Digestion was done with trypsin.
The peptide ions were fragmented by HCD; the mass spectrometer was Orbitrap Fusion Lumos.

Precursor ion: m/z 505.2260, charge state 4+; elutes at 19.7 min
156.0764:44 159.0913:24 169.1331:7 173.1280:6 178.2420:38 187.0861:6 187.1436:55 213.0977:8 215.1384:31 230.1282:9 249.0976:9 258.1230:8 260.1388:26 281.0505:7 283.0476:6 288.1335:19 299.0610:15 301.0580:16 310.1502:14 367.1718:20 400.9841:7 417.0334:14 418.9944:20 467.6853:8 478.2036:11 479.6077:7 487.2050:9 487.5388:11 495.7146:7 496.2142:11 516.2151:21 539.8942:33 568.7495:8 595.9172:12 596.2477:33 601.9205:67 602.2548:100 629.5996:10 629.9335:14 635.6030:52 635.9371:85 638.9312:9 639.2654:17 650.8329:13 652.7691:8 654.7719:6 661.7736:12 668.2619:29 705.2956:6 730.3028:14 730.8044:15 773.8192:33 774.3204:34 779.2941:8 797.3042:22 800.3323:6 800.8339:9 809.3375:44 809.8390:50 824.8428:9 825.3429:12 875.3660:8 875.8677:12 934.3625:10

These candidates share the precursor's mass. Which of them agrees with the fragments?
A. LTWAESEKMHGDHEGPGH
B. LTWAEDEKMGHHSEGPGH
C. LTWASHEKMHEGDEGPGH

C, i.e. LTWASHEKMHEGDEGPGH. Matched b and y ions: 12 for A, 12 for B and 19 for C.

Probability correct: 99%
Matched peaks:
- y16+++ iso1, 602.25
- y17+++ iso1, 635.94
- y16+++, 601.92
- a2, 187.14
- y17+++, 635.60
- y15++ iso1, 809.84
- y1, 156.08
- y15++, 809.34
- y14++ iso1, 774.32
- y15+++, 539.89
- y14++, 773.82
- b2, 215.14
- y7, 668.26
- int(TW-CO), 260.14
- immonium W, 159.09
- y8, 797.30
- y14+++, 516.22
- y4, 367.17
- int(TW), 288.13
- y13++ iso1, 730.80
- y3, 310.15
- y13++, 730.30
- y12++, 661.77
- y13+++ iso1, 487.54
- y5-H2O, 478.20
- y5, 496.21
- y9, 934.36
- y13+++, 487.21
- y15-H2O++ iso1, 800.83
- int(WA-CO), 230.13
- y2, 213.10
- int(WA), 258.12
- y9++, 467.69
- y12-H2O++, 652.77
- y8-H2O, 779.29
- y15-H2O++, 800.33